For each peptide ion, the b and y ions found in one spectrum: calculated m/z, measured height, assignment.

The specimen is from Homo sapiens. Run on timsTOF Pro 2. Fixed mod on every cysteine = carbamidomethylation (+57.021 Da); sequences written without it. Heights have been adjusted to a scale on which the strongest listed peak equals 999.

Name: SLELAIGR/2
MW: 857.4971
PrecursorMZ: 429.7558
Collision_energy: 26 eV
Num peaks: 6
232.140 120 y2
330.166 544 b3
345.224 325 y3
416.262 584 y4
529.346 999 y5
658.388 544 y6

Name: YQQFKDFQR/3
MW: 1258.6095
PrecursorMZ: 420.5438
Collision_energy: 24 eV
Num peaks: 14
292.129 371 b2
303.178 121 y2
347.188 305 y5++
420.188 257 b3
420.722 402 y6++
450.246 964 y3
484.751 267 y7++
548.780 451 y8++
565.273 999 y4
567.256 83 b4
693.368 937 y5
810.378 153 b6
840.436 933 y6
968.495 142 y7

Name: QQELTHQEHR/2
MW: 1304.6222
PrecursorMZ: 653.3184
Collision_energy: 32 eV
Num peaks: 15
257.124 582 b2
312.178 547 y2
441.220 999 y3
499.251 87 b4
569.279 495 y4
600.299 443 b5
706.338 981 y5
737.358 443 b6
807.386 495 y6
865.416 130 b7
920.470 599 y7
994.459 452 b8
1049.512 200 y8
1131.518 330 b9
1177.571 243 y9

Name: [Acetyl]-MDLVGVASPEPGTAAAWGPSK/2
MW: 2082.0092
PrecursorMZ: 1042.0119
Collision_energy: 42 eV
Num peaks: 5
574.298 999 y5
716.373 406 y7
945.479 937 y10
1041.492 656 b10
1042.532 328 y11

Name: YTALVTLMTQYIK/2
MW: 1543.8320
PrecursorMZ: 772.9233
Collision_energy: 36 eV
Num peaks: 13
265.118 712 b2
336.155 462 b3
423.260 887 y3
449.239 999 b4
548.308 137 b5
551.319 699 y4
652.366 337 y5
783.407 524 y6
896.491 425 y7
997.539 662 y8
1096.607 412 y9
1209.691 275 y10
1280.728 137 y11

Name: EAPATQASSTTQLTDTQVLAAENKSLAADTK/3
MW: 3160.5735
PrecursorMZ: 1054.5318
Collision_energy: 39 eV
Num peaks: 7
598.283 601 b6
669.320 290 b7
756.352 999 b8
843.384 709 b9
1109.582 397 y21++
1247.138 140 y24++
1282.656 322 y25++

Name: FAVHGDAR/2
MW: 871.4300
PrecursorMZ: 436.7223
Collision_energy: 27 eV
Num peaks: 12
219.113 159 b2
246.156 436 y2
318.181 87 b3
361.183 152 y3
418.204 533 y4
455.240 104 b4
512.262 121 b5
555.263 834 y5
627.289 193 b6
654.332 999 y6
698.326 80 b7
725.369 258 y7